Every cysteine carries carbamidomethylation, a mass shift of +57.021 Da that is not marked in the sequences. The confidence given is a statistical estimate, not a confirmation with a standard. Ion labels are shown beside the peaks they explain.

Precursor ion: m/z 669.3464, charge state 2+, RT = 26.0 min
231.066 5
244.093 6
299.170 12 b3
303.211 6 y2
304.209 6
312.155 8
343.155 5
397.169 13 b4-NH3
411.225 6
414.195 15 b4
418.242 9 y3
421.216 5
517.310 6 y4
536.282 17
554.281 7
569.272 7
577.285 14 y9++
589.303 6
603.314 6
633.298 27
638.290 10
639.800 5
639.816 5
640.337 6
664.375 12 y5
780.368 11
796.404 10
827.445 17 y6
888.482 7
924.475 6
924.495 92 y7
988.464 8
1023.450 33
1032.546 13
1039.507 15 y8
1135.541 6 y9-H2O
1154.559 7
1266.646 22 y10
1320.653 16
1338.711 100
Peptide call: ALNDPYFVDRK
Estimated probability: 99%
Other possibilities: -
Formula: C61H92N16O18
Theoretical neutral mass: 1336.6776 Da
Matched intensity: 41%
Backbone bonds with an ion: 9 of 10
Protein: Citrate synthase (CCNA_01983, A0A0H3C985)
Protein positions: 345-355
Species: Caulobacter vibrioides
Observed mass: 1336.678 Da
Stretches of unproven order: R10-K11

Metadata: The biological source of the sample is Caulobacter vibrioides NA1000. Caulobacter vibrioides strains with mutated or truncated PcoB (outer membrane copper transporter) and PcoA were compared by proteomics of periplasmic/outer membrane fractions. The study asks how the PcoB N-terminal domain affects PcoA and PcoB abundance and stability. Recorded for this sample: strain: NA1000; medium: PYE. Protease for the digest: trypsin. Recorded on timsTOF Pro.